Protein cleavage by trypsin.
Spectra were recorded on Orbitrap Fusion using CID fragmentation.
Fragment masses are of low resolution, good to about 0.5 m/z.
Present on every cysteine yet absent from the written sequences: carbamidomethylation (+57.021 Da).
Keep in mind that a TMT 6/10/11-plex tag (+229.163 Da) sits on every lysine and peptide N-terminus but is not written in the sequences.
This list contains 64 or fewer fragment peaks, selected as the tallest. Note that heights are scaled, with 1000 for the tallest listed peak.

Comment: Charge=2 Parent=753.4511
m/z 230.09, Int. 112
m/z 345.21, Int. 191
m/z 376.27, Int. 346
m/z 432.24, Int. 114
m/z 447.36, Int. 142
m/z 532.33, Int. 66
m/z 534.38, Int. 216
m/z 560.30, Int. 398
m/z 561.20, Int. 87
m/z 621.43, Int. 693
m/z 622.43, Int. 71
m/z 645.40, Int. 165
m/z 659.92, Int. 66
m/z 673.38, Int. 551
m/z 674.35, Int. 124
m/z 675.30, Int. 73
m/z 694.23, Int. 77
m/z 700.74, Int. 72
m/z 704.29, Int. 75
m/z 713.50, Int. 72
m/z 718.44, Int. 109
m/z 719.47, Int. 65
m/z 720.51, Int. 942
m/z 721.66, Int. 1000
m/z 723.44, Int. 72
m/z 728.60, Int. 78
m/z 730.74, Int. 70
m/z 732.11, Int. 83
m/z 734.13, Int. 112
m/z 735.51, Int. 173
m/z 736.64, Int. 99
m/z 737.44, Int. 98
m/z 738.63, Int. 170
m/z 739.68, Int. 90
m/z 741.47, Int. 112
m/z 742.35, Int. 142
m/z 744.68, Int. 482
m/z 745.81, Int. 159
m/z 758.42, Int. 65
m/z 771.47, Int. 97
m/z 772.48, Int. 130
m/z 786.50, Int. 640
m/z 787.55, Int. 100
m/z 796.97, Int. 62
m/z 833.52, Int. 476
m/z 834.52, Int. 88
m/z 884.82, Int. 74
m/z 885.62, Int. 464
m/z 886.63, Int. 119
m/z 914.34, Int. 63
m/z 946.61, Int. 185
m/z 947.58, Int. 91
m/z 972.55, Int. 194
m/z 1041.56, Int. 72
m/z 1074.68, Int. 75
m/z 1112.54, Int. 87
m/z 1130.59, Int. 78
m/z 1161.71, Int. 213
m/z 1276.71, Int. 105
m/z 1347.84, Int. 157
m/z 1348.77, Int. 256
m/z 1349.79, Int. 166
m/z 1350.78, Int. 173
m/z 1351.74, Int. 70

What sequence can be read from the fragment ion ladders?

Neutral mass 1504.888 Da (precursor m/z 753.4511, 2+).

y series, read from the C-terminus, starting from water plus a proton (19.018):
y1 376.27: +357.25 = K(+229.16)
y2 447.36: +71.09 = A
y3 534.38: +87.02 = S
y4 621.43: +87.05 = S
y5 720.51: +99.08 = V
y6 833.52: +113.01 = L/I
y7 946.61: +113.09 = L/I
y8 1074.68: +128.07 = Q
y9 1161.71: +87.03 = S
From the last y ion to the intact peptide (MH+): 344.18 = D with the terminal +229.16

b series (read from the N-terminus; start 1.007, a proton):
b1 345.21: +344.20 = D with the terminal +229.16
b2 432.24: +87.03 = S
b3 560.30: +128.06 = Q
b4 673.38: +113.08 = L/I
b5 786.50: +113.12 = L/I
b6 885.62: +99.12 = V
b7 972.55: +86.93 = S
b9 1130.59: +158.04 = possibly A + S, or G + T (order not shown)
Last b -> MH+ - H2O (whole peptide): 357.29 = K(+229.16)

Peptide match DSQLIVSSAK; calc. mass 1504.887 Da. Telling L from I takes more than these masses.

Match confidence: confident
Peaks accounted for: 345.21 [b1]; 376.27 [y1]; 432.24 [b2]; 447.36 [y2]; 532.33 [a3]; 534.38 [y3]; 560.30 [b3]; 561.20 [b3 M+1]; 621.43 [y4]; 622.43 [y4 M+1]; 645.40 [a4]; 673.38 [b4]; 674.35 [b4 M+1]; 720.51 [y5]; 744.68 [parent-H2O++]; 758.42 [a5]; 786.50 [b5]; 787.55 [b5 M+1]; 833.52 [y6]; 834.52 [y6 M+1]; 885.62 [b6]; 886.63 [b6 M+1]; 946.61 [y7]; 947.58 [y7 M+1]; 972.55 [b7]; 1041.56 [b8-H2O]; 1074.68 [y8]; 1112.54 [b9-H2O]; 1130.59 [b9]; 1161.71 [y9]